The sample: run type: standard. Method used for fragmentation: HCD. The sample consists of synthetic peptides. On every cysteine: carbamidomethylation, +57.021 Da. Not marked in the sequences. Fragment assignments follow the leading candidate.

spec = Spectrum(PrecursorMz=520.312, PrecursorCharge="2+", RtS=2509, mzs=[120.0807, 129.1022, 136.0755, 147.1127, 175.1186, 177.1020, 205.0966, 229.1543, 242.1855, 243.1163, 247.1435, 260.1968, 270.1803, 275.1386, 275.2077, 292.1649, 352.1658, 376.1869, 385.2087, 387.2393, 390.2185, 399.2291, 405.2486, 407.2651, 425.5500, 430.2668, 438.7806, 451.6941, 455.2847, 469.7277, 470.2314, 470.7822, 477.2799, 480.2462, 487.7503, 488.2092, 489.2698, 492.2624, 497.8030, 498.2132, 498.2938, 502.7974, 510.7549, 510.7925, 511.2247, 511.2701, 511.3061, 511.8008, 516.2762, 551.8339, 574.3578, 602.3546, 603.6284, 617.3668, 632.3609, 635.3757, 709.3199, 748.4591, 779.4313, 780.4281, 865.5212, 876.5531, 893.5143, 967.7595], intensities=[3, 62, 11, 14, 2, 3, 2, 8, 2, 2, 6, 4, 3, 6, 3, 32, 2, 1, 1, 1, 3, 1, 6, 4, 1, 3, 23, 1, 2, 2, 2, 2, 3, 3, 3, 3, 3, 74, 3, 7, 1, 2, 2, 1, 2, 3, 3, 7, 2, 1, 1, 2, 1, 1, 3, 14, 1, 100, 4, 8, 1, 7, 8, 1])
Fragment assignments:
120.08 → imm. F
129.10 → y1-H2O
136.08 → imm. Y
147.11 → y1
242.19 → y2-H2O
260.20 → y2
275.14 → b2-NH3
292.16 → b2
376.19 → int(DIF)
387.24 → b3-H2O
405.25 → b3
407.27 → y3
430.27 → y7-NH3^2
438.78 → y7^2
489.27 → int(LDIF)
511.31 → precursor-H2O^2
511.80 → precursor-NH3^2
617.37 → y5-H2O
635.38 → y5
748.46 → y6
780.43 → b6
865.52 → a7
876.55 → y7
893.51 → b7
Top candidate: YKLDIFLK - secure, 99%
Mods: none
Cleavages seen: 6 of 7
Neutral mass: 1038.609 Da
Residues whose order the peaks leave open: D4-I5